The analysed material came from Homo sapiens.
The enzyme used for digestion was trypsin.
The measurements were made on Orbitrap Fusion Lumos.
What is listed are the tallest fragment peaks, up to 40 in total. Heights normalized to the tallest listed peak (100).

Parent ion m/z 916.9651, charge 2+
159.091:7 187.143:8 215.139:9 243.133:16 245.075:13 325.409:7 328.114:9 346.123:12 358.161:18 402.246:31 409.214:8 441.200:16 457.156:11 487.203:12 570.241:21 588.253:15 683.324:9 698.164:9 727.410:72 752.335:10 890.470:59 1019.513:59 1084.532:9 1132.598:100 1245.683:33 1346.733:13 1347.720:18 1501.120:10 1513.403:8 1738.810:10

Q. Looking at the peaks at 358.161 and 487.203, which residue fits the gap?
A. They sit 129.042 apart, and that matches glutamate (E) (residue mass 129.043).

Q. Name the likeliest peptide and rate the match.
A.
#1 LEDETILEYPIDVQR (almost certain)

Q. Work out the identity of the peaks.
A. 1132.598: y9, 727.410: y6, 890.470: y7, 1019.513: y8, 1245.683: y10, 402.246: y3, 570.241: b5-18, 358.161: b3, 243.133: b2, 588.253: b5, 245.075: internal ED, 1346.733: y11, 346.123: internal DET, 487.203: b4, 215.139: a2, 328.114: internal DET-18, 683.324: b6-18

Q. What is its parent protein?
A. Unconventional myosin-Vb (MYO5B, Q9ULV0), residues 42 to 56.

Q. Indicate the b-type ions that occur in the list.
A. b2, b3, b4 and b5.

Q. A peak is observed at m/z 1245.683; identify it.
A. The ion y10 gives the peak at m/z 1245.683; it corresponds to the last 10 residues (ILEYPIDVQR), charge 1+.